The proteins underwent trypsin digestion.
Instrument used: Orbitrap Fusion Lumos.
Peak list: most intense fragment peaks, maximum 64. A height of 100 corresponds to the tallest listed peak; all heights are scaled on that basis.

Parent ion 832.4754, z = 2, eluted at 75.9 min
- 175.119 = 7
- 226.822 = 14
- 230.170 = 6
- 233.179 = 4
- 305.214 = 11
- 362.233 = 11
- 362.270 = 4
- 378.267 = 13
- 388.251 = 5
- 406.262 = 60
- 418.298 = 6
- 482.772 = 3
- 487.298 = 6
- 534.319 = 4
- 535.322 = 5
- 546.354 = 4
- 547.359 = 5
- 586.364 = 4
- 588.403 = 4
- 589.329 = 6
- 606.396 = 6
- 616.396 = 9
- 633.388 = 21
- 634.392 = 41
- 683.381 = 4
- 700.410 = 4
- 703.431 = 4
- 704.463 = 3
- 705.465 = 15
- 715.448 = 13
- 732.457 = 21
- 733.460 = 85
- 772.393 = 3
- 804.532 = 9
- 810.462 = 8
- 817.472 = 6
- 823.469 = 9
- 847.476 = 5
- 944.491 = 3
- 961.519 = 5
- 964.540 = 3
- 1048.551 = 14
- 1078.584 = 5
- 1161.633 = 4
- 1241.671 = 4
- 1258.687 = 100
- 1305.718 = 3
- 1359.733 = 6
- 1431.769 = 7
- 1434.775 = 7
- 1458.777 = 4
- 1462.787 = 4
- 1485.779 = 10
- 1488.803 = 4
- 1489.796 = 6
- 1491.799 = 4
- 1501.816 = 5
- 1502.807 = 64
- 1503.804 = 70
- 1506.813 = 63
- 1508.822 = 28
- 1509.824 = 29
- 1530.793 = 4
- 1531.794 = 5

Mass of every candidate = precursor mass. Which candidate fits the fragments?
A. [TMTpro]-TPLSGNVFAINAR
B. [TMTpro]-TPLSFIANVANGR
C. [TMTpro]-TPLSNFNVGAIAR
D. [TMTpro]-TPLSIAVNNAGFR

Chosen: C ([TMTpro]-TPLSNFNVGAIAR). For the b and y ions, the match counts are 8 for A, 8 for B, 16 for C and 8 for D.

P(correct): 0.99
Assignments:
y1: 175.119
tag ion: 305.214
a1: 378.267
b1: 406.262
y5: 487.298
y6: 586.364
a3: 588.403
b3: 616.396
y7-17: 683.381
y7: 700.410
b4: 703.431
b5: 817.472
prec-18^2: 823.469
y8: 847.476
y9-17: 944.491
y9: 961.519
b6: 964.540
y10: 1048.551
b7: 1078.584
y11: 1161.633
y12-17: 1241.671
y12: 1258.687
b10: 1305.718